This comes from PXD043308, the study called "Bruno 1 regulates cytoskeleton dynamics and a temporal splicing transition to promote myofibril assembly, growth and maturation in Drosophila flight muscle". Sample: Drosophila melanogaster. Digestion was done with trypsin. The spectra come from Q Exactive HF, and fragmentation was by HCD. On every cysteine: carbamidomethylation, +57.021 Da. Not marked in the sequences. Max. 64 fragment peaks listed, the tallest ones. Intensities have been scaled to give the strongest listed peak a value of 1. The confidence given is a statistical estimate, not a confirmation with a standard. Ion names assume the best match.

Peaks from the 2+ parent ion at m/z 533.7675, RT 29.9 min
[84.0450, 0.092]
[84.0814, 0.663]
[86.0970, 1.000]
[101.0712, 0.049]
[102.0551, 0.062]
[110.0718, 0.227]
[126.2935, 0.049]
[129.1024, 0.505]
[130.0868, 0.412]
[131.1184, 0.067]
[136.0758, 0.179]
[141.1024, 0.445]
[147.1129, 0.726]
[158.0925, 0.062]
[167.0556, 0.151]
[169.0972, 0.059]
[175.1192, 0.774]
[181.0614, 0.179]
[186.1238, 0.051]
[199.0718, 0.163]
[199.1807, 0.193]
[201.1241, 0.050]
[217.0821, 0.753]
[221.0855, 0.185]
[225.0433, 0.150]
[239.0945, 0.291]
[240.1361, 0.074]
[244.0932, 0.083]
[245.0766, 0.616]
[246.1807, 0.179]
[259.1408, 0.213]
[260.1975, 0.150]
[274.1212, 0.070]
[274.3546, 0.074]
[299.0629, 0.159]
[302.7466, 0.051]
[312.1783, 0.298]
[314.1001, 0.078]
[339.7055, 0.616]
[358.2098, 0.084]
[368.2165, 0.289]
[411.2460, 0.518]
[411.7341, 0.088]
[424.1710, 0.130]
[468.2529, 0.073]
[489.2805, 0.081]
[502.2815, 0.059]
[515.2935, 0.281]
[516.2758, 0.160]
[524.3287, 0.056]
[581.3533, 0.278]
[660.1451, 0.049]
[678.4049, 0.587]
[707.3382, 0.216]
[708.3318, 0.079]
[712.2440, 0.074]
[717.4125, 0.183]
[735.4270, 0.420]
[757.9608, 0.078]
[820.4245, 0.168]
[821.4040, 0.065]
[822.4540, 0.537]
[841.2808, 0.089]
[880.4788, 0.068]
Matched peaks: 175.1192 y1 +R | 312.1783 y2 +H | 411.2460 y3 +V | 524.3287 y4 +I | 581.3533 y5 +G | 678.4049 y6 +P | 339.7055 y6++ | 735.4270 y7 +G | 368.2165 y7++ | 822.4540 y8 +S | 411.7341 y8++ | 245.0766 b2 +DE | 158.0925 y1-NH3 | 314.1001 b3-H2O | 217.0821 a2 | 84.0450 Imm-E-H2O | 86.0970 Imm-L/I | 102.0551 Imm-E | 110.0718 Imm-H
Top candidate: DESGPGIVHR
Probability: 0.99
Mods: none; Theoretical neutral mass: 1065.5203 Da; Bonds covered: 8 of 9; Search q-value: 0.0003; Measured neutral mass: 1065.520 Da